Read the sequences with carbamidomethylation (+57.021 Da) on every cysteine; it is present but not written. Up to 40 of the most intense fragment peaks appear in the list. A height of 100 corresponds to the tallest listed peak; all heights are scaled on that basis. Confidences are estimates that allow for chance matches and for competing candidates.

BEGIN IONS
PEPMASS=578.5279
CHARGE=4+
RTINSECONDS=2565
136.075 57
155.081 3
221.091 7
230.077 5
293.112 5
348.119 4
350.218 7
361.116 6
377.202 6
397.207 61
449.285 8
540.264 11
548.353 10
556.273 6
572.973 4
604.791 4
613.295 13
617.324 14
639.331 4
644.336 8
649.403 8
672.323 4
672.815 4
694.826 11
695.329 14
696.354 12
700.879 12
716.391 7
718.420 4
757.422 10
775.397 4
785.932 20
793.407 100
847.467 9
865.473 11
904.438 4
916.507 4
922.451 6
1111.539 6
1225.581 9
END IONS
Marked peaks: y7 (793.407), y7(2+) (397.207), imm Y (136.075), b12(2+)+i (695.329), b11(2+) (613.295), y6 (696.354), y4 (540.264), b8 (865.473), b12(2+) (694.826), b5 (548.353), b11 (1225.581), b8-18 (847.467), b4 (449.285), b6 (649.403), b3 (350.218), b10 (1111.539), y8 (922.451), y3 (377.202), b10(2+) (556.273), int. MDN (361.116), int. YE (293.112), int. DN (230.077), y8-18 (904.438), b7-18 (718.420), y7-18 (775.397), y5 (639.331), int. SEM (348.119), int. PG (155.081)
Shortlist: {"VIHVVTSEMDNYEPGVYTEK with an M+1 precursor": "90%"}
PTMs: none
Molecular formula: C102H156N24O35S
Cleavages seen: 13 of 19
Source protein: Catenin alpha-1 (CTNNA1, P35221)
Location: 552-571

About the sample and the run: Biological source: Homo sapiens. Cleaved with trypsin. The peptide ions were fragmented by HCD.